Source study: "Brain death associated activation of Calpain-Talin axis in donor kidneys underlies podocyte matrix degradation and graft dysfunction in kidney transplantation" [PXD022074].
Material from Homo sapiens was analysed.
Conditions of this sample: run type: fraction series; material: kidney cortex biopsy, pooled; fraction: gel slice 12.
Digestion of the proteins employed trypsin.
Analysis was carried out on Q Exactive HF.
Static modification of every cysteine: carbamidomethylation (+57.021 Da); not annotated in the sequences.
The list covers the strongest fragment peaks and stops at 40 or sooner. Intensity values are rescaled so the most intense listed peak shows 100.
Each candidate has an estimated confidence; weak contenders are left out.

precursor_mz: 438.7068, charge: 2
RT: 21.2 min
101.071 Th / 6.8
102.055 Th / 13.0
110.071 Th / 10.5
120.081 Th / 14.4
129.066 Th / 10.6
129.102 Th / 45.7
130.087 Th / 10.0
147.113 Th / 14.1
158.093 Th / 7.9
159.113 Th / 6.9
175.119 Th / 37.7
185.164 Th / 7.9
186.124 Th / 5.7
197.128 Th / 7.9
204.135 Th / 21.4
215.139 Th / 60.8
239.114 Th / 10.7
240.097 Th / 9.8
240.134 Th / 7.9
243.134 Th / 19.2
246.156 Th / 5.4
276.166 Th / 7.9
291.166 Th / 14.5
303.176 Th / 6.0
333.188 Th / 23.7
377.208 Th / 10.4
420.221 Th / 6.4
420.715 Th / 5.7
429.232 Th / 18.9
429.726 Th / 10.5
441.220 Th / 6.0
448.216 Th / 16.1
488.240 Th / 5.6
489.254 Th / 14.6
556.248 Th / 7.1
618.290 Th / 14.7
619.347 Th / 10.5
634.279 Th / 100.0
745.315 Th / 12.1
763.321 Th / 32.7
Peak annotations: 102.055 (immonium E), 158.093 (y1-NH3), 175.119 (y1), 215.139 (a2), 243.134 (b2), 246.156 (y2), 333.188 (y3), 448.216 (y4), 634.279 (y6), 745.315 (y7-H2O), 763.321 (y7)
First choice: LEGEDSAR
Confidence in the match: confident, 99%
Also possible: none
PTMs: none | Precursor mass error: +0.7 ppm | Explained intensity: 50% | Cleavages seen: 6 of 7 | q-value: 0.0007 | From protein: Phosphoenolpyruvate carboxykinase [GTP], mitochondrial (PCK2, Q16822)